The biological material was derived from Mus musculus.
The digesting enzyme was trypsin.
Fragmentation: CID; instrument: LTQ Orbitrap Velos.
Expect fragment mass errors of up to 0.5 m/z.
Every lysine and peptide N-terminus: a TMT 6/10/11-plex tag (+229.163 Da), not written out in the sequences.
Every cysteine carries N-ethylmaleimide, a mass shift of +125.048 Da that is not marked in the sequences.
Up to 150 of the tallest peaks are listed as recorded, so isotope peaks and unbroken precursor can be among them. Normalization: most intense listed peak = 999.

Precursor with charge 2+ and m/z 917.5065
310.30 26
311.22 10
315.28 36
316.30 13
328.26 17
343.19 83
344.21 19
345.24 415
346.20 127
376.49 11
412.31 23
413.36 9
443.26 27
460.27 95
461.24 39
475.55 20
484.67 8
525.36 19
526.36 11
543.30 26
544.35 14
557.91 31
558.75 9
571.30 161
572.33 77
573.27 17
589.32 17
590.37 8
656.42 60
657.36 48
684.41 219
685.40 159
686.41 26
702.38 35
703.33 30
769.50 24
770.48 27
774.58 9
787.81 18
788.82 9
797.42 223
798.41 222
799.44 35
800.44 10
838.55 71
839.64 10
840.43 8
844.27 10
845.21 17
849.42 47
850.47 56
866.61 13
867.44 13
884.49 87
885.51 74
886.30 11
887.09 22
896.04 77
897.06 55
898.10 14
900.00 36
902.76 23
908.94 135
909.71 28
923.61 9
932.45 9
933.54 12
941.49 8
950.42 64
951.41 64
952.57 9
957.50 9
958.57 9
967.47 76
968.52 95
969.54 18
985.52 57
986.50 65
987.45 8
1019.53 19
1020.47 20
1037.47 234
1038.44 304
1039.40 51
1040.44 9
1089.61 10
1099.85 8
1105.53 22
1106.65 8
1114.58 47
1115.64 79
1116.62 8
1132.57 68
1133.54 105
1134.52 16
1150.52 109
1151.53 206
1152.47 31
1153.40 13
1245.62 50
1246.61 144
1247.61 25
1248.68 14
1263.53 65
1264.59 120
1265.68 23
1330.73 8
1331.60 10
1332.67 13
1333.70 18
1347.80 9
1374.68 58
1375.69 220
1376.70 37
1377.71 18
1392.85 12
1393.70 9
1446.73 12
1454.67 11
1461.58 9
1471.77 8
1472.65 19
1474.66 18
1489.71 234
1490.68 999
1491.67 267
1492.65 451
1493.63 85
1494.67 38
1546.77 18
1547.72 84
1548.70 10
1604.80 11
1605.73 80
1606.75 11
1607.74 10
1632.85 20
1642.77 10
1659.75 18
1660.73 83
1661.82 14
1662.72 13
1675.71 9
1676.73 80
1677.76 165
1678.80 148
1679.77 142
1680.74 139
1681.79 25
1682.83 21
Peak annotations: 315.28 = a1, 343.19 = b1, 345.24 = y3, 443.26 = y4-17, 460.27 = y4, 461.24 = y4+i, 543.30 = a2, 571.30 = b2, 572.33 = b2+i, 656.42 = a3, 684.41 = b3, 702.38 = y6, 769.50 = a4, 797.42 = b4, 849.42 = y7, 884.49 = b5, 950.42 = y8, 967.47 = b6-18, 968.52 = b6-17, 969.54 = b6-17+i, 985.52 = b6, 1037.47 = y9, 1114.58 = b7-18, 1133.54 = y10-17, 1134.52 = y10-17+i, 1150.52 = y10, 1246.61 = y11-17, 1247.61 = y11-17+i, 1374.68 = b9, 1489.71 = b10, 1491.67 = y12
Match: LCLISTFLEDGIR
Match confidence: 99%
Runners-up: none close
Mods: only the fixed ones
Elemental formula: C80[13C]4H137N18[15N]O24S
Theoretical neutral mass: 1832.9909 Da
Precursor error: +4.1 ppm
Intensity explained: 34%
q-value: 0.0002
Taxon: Mus musculus
Stretches of unproven order: L8-E9, G11-R13